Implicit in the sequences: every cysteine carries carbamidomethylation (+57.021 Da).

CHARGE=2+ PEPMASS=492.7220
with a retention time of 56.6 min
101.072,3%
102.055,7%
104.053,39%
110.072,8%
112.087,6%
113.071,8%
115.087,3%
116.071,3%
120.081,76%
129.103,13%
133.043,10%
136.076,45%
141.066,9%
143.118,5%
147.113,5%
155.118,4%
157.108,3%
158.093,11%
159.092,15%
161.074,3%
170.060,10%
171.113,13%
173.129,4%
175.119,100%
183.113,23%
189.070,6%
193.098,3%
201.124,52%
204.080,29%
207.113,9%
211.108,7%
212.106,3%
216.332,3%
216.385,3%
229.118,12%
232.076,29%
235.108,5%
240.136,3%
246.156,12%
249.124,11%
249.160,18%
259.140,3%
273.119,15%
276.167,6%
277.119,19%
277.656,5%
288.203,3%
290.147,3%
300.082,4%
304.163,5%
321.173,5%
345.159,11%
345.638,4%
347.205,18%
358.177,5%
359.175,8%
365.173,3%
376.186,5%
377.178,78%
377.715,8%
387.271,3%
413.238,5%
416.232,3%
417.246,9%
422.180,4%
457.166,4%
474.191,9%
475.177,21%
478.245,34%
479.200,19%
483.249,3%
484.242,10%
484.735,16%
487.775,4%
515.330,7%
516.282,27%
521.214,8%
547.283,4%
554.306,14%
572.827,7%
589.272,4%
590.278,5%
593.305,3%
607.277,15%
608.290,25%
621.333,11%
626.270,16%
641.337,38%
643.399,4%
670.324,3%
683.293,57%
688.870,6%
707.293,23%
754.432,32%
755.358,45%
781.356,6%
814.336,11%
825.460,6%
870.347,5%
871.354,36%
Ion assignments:
175.119: y1
422.180: y3
479.200: y4
626.270: y5
683.293: y6
814.336: y7
871.354: y8
171.113: b2
359.175: b4
157.108: y1-H2O
158.093: y1-NH3
143.118: a2
104.053: immonium M
112.087: immonium R-NH3
120.081: immonium F
133.043: immonium C(cam)
Match: LGMGFGSCR
Probability correct: 0.99
Theoretical neutral mass: 983.4317 Da
Share of listed intensity explained: 30%
Bond coverage: 7 of 8
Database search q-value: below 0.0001
Protein's organism: Mus musculus
Precursor neutral mass: 983.429 Da

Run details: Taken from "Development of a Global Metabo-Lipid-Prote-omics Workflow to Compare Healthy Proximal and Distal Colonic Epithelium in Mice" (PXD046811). The sample is from Mus musculus. Sample conditions: genotype: wild type; health: healthy. Proteins were cut into peptides with trypsin. Acquisition: HCD on Q Exactive HF-X.